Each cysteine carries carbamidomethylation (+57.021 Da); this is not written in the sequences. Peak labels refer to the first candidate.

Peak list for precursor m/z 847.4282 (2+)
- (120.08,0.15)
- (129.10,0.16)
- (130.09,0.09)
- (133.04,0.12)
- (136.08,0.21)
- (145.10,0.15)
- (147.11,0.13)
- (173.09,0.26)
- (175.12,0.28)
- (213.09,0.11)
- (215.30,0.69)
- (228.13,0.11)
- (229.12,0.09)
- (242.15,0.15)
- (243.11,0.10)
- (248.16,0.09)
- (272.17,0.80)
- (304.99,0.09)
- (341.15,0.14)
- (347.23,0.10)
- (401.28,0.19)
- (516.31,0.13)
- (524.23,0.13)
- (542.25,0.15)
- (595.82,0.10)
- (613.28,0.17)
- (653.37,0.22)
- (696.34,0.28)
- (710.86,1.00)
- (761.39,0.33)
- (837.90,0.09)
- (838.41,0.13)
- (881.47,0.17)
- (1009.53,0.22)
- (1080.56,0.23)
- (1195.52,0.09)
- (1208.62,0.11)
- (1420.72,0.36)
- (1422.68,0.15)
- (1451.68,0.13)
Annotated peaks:
m/z 175.12: y1 +R
m/z 401.28: y3 +LI
m/z 516.31: y4 +D
m/z 653.37: y5 +H
m/z 881.47: y7 +EV
m/z 1009.53: y8 +Q
m/z 1080.56: y9 +A
m/z 1208.62: y10 +Q
m/z 1420.72: y12 +PD
m/z 710.86: y12^2+
m/z 761.39: y13^2+ +T
m/z 173.09: b2 +TA
m/z 595.82: y10-H2O^2+
m/z 145.10: a2
m/z 838.41: precursor-H2O^2+
m/z 213.09: internal PD
m/z 229.12: internal EV
m/z 341.15: internal PDQ
Assignment: TATPDQAQEVHDLIR
Conf.: very high, 99%
PTMs: none; Molecular formula: C71H116N22O26; Theoretical neutral mass: 1692.8431 Da; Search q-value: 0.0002; Precursor neutral mass: 1692.842 Da

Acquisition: Digest: trypsin. The spectra come from Q Exactive HF-X, and fragmentation was by HCD.